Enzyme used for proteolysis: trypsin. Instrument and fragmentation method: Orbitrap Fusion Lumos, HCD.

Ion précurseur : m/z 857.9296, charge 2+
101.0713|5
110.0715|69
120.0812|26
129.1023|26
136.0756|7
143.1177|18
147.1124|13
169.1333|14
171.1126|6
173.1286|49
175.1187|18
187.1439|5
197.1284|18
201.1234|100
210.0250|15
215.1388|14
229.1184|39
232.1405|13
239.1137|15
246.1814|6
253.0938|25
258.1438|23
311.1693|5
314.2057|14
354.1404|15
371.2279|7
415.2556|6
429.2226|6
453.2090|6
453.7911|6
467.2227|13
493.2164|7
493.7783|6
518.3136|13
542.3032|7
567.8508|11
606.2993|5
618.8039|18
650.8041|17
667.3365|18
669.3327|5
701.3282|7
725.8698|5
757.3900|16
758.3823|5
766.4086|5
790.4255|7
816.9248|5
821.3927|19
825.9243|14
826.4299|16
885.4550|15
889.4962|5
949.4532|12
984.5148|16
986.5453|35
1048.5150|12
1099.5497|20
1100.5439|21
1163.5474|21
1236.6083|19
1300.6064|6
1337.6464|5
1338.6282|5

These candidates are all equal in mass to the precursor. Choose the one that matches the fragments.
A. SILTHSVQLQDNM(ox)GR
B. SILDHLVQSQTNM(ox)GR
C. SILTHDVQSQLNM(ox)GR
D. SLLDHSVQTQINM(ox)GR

Answer C: SILTHDVQSQLNM(ox)GR.

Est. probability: 99%
Fragment annotation:
- imm(Q), 101.0713
- imm(H), 110.0715
- a(2), 173.1286
- y(1), 175.1187
- b(2), 201.1234
- y(2), 232.1405
- b(3), 314.2057
- int(THD), 354.1404
- b(4), 415.2556
- y(4)-CH4SO, 429.2226
- int(THDV), 453.2090
- int(LTHD), 467.2227
- y(4), 493.2164
- y(5)-CH4SO, 542.3032
- y(5), 606.2993
- y(11)-CH4SO^2, 618.8039
- y(11)^2, 650.8041
- b(6), 667.3365
- y(12)-CH4SO^2, 669.3327
- y(12)^2, 701.3282
- y(7)-CH4SO, 757.3900
- b(7), 766.4086
- y(7), 821.3927
- y(8)-CH4SO, 885.4550
- y(8), 949.4532
- y(9)-CH4SO, 984.5148
- y(9), 1048.5150
- y(10)-CH4SO, 1099.5497
- y(10)-CH4SO 13C, 1100.5439
- y(10), 1163.5474
- y(11)-CH4SO, 1236.6083
- y(11), 1300.6064
- y(12)-CH4SO, 1337.6464